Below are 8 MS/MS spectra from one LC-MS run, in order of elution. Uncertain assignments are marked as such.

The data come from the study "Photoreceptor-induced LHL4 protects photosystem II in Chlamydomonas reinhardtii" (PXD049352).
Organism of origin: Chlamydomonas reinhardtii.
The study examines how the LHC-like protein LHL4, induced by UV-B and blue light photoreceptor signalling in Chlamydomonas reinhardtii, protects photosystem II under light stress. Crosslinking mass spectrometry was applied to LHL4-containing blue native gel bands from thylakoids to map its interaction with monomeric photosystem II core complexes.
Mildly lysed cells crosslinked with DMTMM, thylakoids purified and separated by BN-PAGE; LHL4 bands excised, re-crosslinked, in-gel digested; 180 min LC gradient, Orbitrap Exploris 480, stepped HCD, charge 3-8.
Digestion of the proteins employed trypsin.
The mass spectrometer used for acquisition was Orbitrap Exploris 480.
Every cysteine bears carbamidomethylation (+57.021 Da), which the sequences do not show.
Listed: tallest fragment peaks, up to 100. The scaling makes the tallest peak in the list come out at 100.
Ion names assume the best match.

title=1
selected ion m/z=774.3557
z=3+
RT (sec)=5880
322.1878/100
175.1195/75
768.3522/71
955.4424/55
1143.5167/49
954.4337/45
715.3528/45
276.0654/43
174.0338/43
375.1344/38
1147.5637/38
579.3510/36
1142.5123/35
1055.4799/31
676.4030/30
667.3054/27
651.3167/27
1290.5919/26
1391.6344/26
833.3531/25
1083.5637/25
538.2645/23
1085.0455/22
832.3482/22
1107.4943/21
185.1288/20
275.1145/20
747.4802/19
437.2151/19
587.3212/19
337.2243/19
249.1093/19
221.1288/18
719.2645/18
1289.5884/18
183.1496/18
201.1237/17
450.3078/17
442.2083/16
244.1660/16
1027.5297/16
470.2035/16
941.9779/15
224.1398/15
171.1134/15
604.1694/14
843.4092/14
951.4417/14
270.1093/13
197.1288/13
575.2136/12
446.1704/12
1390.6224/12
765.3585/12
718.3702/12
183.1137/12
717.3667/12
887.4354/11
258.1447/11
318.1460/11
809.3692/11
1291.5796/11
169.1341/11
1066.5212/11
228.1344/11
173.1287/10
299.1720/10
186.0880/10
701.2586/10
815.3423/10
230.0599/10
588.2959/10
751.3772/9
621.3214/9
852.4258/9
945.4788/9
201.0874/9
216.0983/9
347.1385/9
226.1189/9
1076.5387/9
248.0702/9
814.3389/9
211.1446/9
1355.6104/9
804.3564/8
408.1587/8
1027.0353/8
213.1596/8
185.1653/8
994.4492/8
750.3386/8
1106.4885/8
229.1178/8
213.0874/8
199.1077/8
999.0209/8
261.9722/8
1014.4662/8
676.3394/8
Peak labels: [(175.1195, "y1"), (322.1878, "y2"), (437.2151, "y3"), (538.2645, "y4"), (667.3054, "y5"), (768.3522, "y6"), (954.4337, "y7"), (1055.4799, "y8"), (1142.5123, "y9"), (1289.5884, "y10"), (1390.6224, "y11"), (276.0654, "b2"), (375.1344, "b3"), (446.1704, "b4"), (575.2136, "b5"), (719.2645, "b7"), (832.3482, "b8"), (750.3386, "y6-H2O"), (701.2586, "b7-H2O"), (814.3389, "b8-H2O"), (1014.4662, "b10-H2O"), (248.0702, "a2"), (347.1385, "a3"), (804.3564, "a8"), (258.1447, "internal-SGL"), (1143.5167, "y9 13C"), (1290.5919, "y10 13C")]
Sequences that fit: {"CDVAESGLVTFSTWTETDFR": 0.90}
Formula: C101H149N25O36S | Theoretical neutral mass: 2320.0318 Da | Share of listed intensity explained: 40% | Source protein: Cytochrome b6-f complex iron-sulfur subunit, chloroplastic (petC, P49728)

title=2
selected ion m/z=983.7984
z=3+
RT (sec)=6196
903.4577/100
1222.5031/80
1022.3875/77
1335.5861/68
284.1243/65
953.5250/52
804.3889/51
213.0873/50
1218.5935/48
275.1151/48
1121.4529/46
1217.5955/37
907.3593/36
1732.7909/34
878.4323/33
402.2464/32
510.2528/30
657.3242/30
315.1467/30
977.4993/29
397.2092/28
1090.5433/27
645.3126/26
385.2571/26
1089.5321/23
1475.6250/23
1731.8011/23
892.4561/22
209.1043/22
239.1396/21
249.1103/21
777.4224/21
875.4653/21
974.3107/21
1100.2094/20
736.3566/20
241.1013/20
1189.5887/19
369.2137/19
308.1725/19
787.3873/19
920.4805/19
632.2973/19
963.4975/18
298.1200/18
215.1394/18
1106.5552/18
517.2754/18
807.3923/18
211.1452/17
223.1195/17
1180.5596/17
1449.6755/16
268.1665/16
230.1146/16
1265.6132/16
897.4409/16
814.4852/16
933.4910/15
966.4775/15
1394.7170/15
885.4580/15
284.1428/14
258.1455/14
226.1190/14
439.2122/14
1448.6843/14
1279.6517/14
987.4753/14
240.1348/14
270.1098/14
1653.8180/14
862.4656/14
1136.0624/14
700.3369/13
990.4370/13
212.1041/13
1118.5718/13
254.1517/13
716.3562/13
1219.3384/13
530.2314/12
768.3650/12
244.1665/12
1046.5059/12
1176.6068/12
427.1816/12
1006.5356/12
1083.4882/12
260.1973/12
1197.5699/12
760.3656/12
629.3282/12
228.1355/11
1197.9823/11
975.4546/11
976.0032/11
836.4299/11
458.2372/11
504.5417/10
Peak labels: [(402.2464, "y3"), (517.2754, "y4"), (632.2973, "y5"), (907.3593, "y7"), (1022.3875, "y8"), (1121.4529, "y9"), (1222.5031, "y10"), (1335.5861, "y11"), (1448.6843, "y12"), (760.3656, "y13 2+"), (1731.8011, "y15"), (308.1725, "b3"), (439.2122, "b4"), (510.2528, "b5"), (657.3242, "b6"), (804.3889, "b7"), (903.4577, "b8"), (1089.5321, "b9"), (1217.5955, "b10"), (807.3923, "b14 2+"), (885.4580, "b8-H2O"), (629.3282, "a6"), (875.4653, "a8"), (284.1243, "internal-PDA"), (397.2092, "internal-PDAI"), (1090.5433, "b9 13C"), (1218.5935, "b10 13C"), (1449.6755, "y12 13C"), (1732.7909, "y15 13C")]
Sequences that fit: {"AVHMAFFVWQPDAIITVDCDDDINR picked at isotope +1": 0.99}
Formula: C131H194N34O40S2 | Theoretical neutral mass: 2947.3633 Da | Share of listed intensity explained: 45% | Source protein: Golgi apparatus protein 1 (CHLRE_12g512000v5, A0A2K3D2H8)

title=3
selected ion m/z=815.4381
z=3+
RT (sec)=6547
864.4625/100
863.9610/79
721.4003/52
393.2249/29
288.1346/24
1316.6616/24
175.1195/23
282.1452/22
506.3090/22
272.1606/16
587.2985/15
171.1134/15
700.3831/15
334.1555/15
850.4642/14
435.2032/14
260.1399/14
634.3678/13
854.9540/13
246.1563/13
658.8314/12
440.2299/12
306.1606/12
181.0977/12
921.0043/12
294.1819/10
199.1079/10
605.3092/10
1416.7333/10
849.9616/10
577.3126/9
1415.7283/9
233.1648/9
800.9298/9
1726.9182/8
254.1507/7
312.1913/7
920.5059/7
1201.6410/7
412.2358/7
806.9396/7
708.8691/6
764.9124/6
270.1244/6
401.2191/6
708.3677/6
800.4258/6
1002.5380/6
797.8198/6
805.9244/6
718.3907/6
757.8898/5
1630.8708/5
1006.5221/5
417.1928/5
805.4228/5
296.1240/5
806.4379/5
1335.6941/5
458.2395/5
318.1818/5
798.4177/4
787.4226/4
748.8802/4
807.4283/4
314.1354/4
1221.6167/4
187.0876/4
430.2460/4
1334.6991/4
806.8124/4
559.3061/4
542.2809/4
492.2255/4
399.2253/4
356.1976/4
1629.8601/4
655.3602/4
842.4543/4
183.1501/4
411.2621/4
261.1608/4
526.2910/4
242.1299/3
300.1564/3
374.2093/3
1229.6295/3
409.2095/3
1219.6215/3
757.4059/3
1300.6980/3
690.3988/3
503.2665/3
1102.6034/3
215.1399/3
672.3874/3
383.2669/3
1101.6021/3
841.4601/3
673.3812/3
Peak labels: [(175.1195, "y1"), (246.1563, "y2"), (393.2249, "y3"), (506.3090, "y4"), (634.3678, "y5"), (721.4003, "y6"), (1629.8601, "y15"), (1726.9182, "y16"), (863.9610, "y16 2+"), (920.5059, "y17 2+"), (171.1134, "b2"), (272.1606, "b3"), (458.2395, "b4"), (605.3092, "b5"), (718.3907, "b6"), (854.9540, "y16-H2O 2+"), (254.1507, "b3-H2O"), (440.2299, "b4-H2O"), (587.2985, "b5-H2O"), (700.3831, "b6-H2O"), (430.2460, "a4"), (577.3126, "a5"), (690.3988, "a6"), (294.1819, "internal-PTL-H2O"), (296.1240, "internal-DPT-H2O"), (312.1913, "internal-PTL"), (314.1354, "internal-DPT"), (401.2191, "internal-LTW"), (411.2621, "internal-PTLV"), (417.1928, "internal-TWF-H2O"), (435.2032, "internal-TWF"), (864.4625, "y16 2+ 13C"), (921.0043, "y17 2+ 13C"), (1630.8708, "y15 13C")]
Sequences that fit: {"GLTWFIPGE[Dehydrated]DPTLVSKSQIFAR": 0.30, "GLTWFIPGED[Dehydrated]PTLVSKSQIFAR": 0.20, "GLTWFIPGEDPTLVS[Dehydrated]KSQIFAR": 0.10, "GLTWFIPGEDPT[Dehydrated]LVSKSQIFAR": 0.10}
Localization is not certain.

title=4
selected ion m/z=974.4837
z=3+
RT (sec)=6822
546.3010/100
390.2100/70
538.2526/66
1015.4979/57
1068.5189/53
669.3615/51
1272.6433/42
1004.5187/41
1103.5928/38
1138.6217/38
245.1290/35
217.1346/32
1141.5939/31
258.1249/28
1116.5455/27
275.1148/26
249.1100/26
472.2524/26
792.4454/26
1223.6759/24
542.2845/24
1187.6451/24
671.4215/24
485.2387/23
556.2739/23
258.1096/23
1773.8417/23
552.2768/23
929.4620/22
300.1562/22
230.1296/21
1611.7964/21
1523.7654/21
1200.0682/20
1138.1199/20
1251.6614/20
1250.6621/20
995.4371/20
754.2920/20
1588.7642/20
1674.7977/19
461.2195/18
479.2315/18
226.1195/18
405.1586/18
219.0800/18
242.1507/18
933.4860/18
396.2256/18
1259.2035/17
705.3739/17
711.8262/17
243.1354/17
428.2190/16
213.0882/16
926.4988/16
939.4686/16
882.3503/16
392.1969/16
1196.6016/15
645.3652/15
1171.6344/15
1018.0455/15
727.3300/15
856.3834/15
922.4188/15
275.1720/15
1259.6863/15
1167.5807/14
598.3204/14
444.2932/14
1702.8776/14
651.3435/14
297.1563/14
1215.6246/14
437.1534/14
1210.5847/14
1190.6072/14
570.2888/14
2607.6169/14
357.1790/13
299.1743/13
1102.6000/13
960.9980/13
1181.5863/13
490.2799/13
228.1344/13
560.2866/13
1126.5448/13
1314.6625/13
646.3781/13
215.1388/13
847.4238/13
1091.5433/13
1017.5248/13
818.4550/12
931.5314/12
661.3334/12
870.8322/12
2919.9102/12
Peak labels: [(390.2100, "y4"), (546.3010, "y6"), (645.3652, "y7"), (792.4454, "y8"), (939.4686, "y9"), (1068.5189, "y10"), (1167.5807, "y11"), (1314.6625, "y12"), (1674.7977, "y16"), (1773.8417, "y17"), (1126.5448, "y21 2+"), (570.2888, "b7"), (669.3615, "b8"), (245.1290, "y2-NH3"), (472.2524, "y5-NH3"), (1004.5187, "y10-CH4SO"), (1103.5928, "y11-CH4SO"), (1250.6621, "y12-CH4SO"), (922.4188, "y18-NH3 2+"), (552.2768, "b7-H2O"), (651.3435, "b8-H2O"), (1588.7642, "b17-H2O"), (228.1344, "internal-AGV"), (242.1507, "internal-IAG"), (258.1096, "internal-AGE"), (357.1790, "internal-EAGV"), (392.1969, "internal-PFF"), (479.2315, "internal-PFFS"), (1251.6614, "y12-CH4SO 13C")]
Sequences that fit: {"AIAGEAGVPFFSVSGSEFVEM[Oxidation]FVGVGASR picked at isotope +1": 0.90}
Formula: C132H198N32O41S | Theoretical neutral mass: 2919.4113 Da | Share of listed intensity explained: 36% | Source protein: AAA+ ATPase domain-containing protein (CHLRE_17g720050v5, A8J6C7)

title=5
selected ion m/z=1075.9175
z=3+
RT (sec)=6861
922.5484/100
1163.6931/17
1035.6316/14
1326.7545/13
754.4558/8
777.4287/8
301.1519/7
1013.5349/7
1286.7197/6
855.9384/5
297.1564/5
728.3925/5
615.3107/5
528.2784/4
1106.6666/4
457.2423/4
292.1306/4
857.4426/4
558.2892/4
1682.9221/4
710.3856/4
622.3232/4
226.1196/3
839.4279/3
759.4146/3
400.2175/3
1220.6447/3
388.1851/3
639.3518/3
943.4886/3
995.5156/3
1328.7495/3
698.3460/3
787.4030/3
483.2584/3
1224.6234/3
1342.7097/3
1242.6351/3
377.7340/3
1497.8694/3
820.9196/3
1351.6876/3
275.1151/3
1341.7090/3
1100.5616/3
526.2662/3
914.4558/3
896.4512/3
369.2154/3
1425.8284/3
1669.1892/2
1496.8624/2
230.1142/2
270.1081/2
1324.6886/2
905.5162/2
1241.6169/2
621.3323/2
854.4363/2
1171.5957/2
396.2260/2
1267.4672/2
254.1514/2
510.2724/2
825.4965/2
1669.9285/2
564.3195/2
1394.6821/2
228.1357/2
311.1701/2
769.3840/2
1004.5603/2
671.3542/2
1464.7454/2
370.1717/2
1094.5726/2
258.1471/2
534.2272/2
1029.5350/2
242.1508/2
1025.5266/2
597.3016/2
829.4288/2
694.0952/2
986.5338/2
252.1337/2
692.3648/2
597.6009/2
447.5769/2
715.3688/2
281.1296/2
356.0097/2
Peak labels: [(754.4558, "y7"), (377.7340, "y7 2+"), (825.4965, "y8"), (922.5484, "y9"), (1035.6316, "y10"), (1106.6666, "y11"), (1163.6931, "y12"), (1326.7545, "y13"), (1425.8284, "y14"), (1496.8624, "y15"), (230.1142, "b3"), (301.1519, "b4"), (400.2175, "b5"), (457.2423, "b6"), (528.2784, "b7"), (615.3107, "b8"), (728.3925, "b9"), (857.4426, "b10"), (914.4558, "b11"), (1013.5349, "b12"), (1100.5616, "b13"), (1171.5957, "b14"), (1242.6351, "b15"), (1341.7090, "b16"), (369.2154, "y7-NH3 2+"), (905.5162, "y9-NH3"), (510.2724, "b7-H2O"), (597.3016, "b8-H2O"), (710.3856, "b9-H2O"), (839.4279, "b10-H2O"), (896.4512, "b11-H2O"), (995.5156, "b12-H2O"), (1224.6234, "b15-H2O"), (228.1357, "internal-QV"), (242.1508, "internal-AAV"), (258.1471, "internal-VSA"), (292.1306, "internal-YGA"), (297.1564, "internal-PAQ"), (396.2260, "internal-PAQV"), (564.3195, "internal-PAPAQV"), (1342.7097, "b16 13C"), (1497.8694, "y15 13C")]
Sequences that fit: {"ASAAVGASLEGVSAAVGSATAAVYGALPAPAQVLAR picked at isotope +1": 0.99}
Formula: C141H234N40O46 | Theoretical neutral mass: 3223.7201 Da | Share of listed intensity explained: 67% | Source protein: Rhodanese domain-containing protein (CHLRE_05g247450v5, A0A2K3DS48)

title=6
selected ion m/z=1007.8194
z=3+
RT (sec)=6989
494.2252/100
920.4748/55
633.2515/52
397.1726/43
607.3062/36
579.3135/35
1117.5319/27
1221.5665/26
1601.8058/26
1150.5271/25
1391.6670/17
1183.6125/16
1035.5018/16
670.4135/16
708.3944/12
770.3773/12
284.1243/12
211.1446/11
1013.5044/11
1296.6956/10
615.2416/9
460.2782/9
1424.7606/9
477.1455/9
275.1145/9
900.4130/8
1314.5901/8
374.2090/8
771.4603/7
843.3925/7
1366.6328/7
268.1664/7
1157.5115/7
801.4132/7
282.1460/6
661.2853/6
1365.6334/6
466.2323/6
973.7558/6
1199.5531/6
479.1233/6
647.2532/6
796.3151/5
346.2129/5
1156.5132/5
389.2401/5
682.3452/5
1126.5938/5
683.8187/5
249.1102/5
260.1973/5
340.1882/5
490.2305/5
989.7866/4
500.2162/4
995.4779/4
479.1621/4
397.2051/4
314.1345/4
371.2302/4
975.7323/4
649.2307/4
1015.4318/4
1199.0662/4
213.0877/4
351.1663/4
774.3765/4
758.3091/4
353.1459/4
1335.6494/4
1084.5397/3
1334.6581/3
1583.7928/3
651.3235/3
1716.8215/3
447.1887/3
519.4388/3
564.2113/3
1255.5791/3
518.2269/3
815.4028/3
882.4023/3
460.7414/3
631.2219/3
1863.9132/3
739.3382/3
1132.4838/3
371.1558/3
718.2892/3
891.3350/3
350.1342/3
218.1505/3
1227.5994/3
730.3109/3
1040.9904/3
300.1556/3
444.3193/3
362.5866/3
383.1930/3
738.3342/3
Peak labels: [(260.1973, "y2"), (389.2401, "y3"), (460.2782, "y4"), (708.3944, "y6"), (920.4748, "y8"), (460.7414, "y8 2+"), (1035.5018, "y9"), (1150.5271, "y10"), (1221.5665, "y11"), (1334.6581, "y12"), (1391.6670, "y13"), (1601.8058, "y15"), (801.4132, "y15 2+"), (1716.8215, "y16"), (1863.9132, "y17"), (1117.5319, "y21 2+"), (1199.0662, "y22 2+"), (300.1556, "b3"), (371.2302, "y3-H2O"), (1583.7928, "y15-H2O"), (282.1460, "b3-H2O"), (397.1726, "b4-H2O"), (494.2252, "b5-H2O"), (607.3062, "b6-H2O"), (770.3773, "b7-H2O"), (211.1446, "internal-PL"), (213.0877, "internal-DP"), (268.1664, "internal-PLG"), (284.1243, "internal-PGE"), (314.1345, "internal-PDT"), (350.1342, "internal-SFD"), (371.1558, "internal-PGES"), (374.2090, "internal-PLY"), (383.1930, "internal-GLDP"), (447.1887, "internal-YPGE"), (518.2269, "internal-PGESF"), (633.2515, "internal-PGESFD"), (661.2853, "internal-PDTFAE")]
Sequences that fit: {"EGLDPLYPGESFDPLGLADDPDTFAELK": 0.90}
Formula: C137H201N29O48 | Theoretical neutral mass: 3020.4179 Da | Share of listed intensity explained: 62%

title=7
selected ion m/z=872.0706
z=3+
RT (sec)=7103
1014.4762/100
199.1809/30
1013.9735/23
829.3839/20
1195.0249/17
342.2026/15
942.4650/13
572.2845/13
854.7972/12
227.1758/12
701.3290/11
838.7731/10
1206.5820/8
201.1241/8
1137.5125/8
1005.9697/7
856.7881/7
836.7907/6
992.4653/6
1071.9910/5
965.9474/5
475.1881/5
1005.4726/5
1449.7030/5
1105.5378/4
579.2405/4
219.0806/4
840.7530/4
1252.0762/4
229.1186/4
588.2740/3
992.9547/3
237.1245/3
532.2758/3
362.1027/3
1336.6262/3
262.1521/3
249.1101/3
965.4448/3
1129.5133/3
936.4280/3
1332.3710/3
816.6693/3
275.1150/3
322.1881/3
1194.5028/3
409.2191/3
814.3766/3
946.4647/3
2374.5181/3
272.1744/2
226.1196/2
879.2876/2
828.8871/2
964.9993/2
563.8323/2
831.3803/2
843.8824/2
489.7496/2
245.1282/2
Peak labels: [(262.1521, "y2"), (409.2191, "y3"), (572.2845, "y4"), (701.3290, "y5"), (942.4650, "y7"), (1105.5378, "y8"), (1206.5820, "y9"), (843.8824, "y13 2+"), (965.4448, "y16 2+"), (1013.9735, "y17 2+"), (1194.5028, "y20 2+"), (227.1758, "b2"), (342.2026, "b3"), (588.2740, "b5"), (829.3839, "b8"), (245.1282, "y2-NH3"), (1005.4726, "y17-NH3 2+"), (199.1809, "a2"), (362.1027, "internal-DMD"), (475.1881, "internal-LDMD"), (579.2405, "internal-PGSVTD[Cation:Na]"), (965.9474, "y16 2+ 13C"), (1005.9697, "y17-NH3 2+ 13C")]
Sequences that fit: {"LLDMDPGSVTDLETYLQEYFSR plus a sodium ion in place of a proton (+21.982 Da), site not determined": 0.90}
Source protein: NmrA-like domain-containing protein (CHLRE_02g142146v5, A8JDK2)

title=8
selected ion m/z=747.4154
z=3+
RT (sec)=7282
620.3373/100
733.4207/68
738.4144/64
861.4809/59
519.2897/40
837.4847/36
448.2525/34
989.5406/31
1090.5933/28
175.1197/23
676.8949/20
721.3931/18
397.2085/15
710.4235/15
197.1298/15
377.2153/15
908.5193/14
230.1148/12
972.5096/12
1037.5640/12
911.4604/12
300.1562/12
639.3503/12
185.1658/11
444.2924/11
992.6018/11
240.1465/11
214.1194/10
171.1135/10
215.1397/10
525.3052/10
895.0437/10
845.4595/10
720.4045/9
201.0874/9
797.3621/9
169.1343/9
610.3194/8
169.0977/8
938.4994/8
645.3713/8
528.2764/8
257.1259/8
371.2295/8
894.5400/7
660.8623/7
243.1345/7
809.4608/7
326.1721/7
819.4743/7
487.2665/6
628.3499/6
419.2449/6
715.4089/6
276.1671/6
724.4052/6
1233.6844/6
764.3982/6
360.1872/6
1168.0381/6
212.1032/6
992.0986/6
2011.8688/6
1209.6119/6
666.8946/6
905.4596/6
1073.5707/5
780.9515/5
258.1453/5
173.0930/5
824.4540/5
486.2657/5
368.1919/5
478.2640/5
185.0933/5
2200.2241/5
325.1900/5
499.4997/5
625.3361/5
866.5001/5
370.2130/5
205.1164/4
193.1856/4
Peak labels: [(175.1197, "y1"), (276.1671, "y2"), (377.2153, "y3"), (448.2525, "y4"), (519.2897, "y5"), (620.3373, "y6"), (733.4207, "y7"), (861.4809, "y8"), (989.5406, "y9"), (1090.5933, "y10"), (214.1194, "b2"), (610.3194, "b6"), (738.4144, "b7"), (837.4847, "b8"), (419.2449, "b8 2+"), (908.5193, "b9"), (1037.5640, "b10"), (360.1872, "y3-NH3"), (715.4089, "y7-H2O"), (972.5096, "y9-NH3"), (486.2657, "y9-H2O 2+"), (1073.5707, "y10-NH3"), (720.4045, "b7-H2O"), (721.3931, "b7-NH3"), (819.4743, "b8-H2O"), (1233.6844, "b12-H2O"), (710.4235, "a7"), (171.1135, "internal-VA"), (173.0930, "internal-TA"), (197.1298, "internal-LT-H2O"), (201.0874, "internal-AE"), (212.1032, "internal-TQ-H2O"), (215.1397, "internal-LT"), (230.1148, "internal-TQ"), (243.1345, "internal-EL"), (257.1259, "internal-QQ"), (300.1562, "internal-VAE"), (326.1721, "internal-E[Dehydrated]LT"), (397.2085, "internal-E[Dehydrated]LTA")]
Sequences that fit: {"VNE[Dehydrated]LTAKVAELTQQLTAATTR": 0.20, "VNELT[Dehydrated]AKVAELTQQLTAATTR": 0.05}
Localization is not certain.